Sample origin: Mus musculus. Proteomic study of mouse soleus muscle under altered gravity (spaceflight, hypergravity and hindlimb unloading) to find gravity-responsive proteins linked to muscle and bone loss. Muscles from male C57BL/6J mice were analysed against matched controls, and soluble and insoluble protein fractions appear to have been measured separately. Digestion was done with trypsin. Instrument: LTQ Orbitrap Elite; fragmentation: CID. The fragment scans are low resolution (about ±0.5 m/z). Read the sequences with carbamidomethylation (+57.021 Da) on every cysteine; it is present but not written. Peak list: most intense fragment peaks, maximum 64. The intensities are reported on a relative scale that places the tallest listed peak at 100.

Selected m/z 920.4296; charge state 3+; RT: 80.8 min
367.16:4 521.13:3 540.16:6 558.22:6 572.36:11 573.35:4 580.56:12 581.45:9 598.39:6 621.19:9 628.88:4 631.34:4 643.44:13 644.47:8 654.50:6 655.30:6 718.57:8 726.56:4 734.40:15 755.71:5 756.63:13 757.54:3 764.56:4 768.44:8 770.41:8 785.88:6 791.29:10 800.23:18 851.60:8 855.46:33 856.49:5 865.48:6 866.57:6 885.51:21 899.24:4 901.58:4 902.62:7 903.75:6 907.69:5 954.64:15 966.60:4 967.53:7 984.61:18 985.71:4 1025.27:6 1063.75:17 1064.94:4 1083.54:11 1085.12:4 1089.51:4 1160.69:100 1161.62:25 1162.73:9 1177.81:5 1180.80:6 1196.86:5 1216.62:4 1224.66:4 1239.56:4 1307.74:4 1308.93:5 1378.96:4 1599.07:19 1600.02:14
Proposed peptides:
- FSQEEIKN(+0.98)M(+15.99)WAAFPPDVGGNVDYK: toss-up, 55%
- FSQEEIKNM(+15.99)WAAFPPDVGGNVDYK picked at isotope +1: long shot, 20%
Either deamidation, or the instrument picked a heavier isotope.
Precursor neutral mass: 2758.267 Da
Labelled peaks, taking the likeliest candidate: y8 851.60 | y9 966.60 | y10 1063.75 | y11 1160.69 | y12 1307.74 | y12²⁺ 654.50 | y13 1378.96 | b5 621.19 | b6 734.40 | y10 M+1 1064.94 | y11 M+1 1161.62